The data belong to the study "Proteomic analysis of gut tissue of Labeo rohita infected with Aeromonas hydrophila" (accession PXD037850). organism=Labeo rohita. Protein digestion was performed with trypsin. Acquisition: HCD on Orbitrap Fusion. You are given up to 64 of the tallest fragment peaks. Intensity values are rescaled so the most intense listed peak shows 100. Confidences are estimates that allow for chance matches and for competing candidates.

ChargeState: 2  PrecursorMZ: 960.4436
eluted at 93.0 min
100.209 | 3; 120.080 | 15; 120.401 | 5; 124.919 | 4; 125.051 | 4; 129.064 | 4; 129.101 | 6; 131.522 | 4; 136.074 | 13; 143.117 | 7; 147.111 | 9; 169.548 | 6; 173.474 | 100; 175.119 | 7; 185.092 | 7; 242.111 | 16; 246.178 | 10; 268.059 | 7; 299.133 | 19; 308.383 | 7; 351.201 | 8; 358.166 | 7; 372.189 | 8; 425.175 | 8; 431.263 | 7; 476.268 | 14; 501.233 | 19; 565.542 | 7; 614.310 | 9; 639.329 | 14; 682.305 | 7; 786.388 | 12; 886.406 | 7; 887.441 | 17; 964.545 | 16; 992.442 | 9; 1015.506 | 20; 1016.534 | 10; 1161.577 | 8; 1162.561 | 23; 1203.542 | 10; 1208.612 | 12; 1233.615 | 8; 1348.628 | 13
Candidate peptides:
1) (ac)-AAGGSGEDAFQTFYTEVK (prob. 90%)
Modified residues: acetylation on the N-terminus
Elemental formula: C85H122N20O31
Precursor error: +7.4 ppm
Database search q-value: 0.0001
Taxon: Labeo rohita
Observed mass: 1918.873 Da
Residues whose order the peaks leave open: A1-A2, S5-E7, T15-E16
Interpreted peaks:
120.080: imm F
129.064: int(AG)
129.101: y1-18
136.074: imm Y
147.111: y1
185.092: b2
242.111: b3
246.178: y2
299.133: b4
425.175: b6-18
476.268: y4
639.329: y5
786.388: y6
887.441: y7
1015.506: y8
1162.561: y9
1233.615: y10
1348.628: y11